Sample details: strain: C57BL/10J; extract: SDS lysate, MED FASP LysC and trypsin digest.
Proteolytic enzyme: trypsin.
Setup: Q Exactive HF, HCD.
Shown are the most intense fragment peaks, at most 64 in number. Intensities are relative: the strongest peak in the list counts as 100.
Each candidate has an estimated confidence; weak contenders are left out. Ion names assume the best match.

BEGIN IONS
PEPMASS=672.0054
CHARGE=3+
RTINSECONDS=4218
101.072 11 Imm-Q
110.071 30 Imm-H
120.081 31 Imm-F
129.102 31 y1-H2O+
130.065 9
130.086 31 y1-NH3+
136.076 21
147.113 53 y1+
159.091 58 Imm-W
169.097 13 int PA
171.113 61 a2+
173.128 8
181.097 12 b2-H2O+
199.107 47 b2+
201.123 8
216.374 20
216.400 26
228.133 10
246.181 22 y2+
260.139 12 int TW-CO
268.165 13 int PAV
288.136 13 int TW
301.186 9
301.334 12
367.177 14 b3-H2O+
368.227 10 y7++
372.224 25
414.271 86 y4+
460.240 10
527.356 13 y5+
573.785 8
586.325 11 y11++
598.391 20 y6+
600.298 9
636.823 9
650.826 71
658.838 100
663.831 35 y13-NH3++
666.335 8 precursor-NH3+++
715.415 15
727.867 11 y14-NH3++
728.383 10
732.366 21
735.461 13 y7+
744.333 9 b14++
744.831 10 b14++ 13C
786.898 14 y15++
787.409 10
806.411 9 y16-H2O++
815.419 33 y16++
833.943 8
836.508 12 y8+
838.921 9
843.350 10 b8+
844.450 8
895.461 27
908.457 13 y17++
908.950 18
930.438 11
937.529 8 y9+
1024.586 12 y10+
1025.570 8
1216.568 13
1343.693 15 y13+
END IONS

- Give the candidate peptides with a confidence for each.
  {"PTWGTQGDFSTTHALPAVK": "almost certain"}

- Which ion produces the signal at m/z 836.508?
  That's y8+ at m/z 836.508, in other words the last 8 residues (THALPAVK), charge 1+.

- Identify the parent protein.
  Calcium-dependent secretion activator 1 (Cadps, Q80TJ1), residues 439 to 457.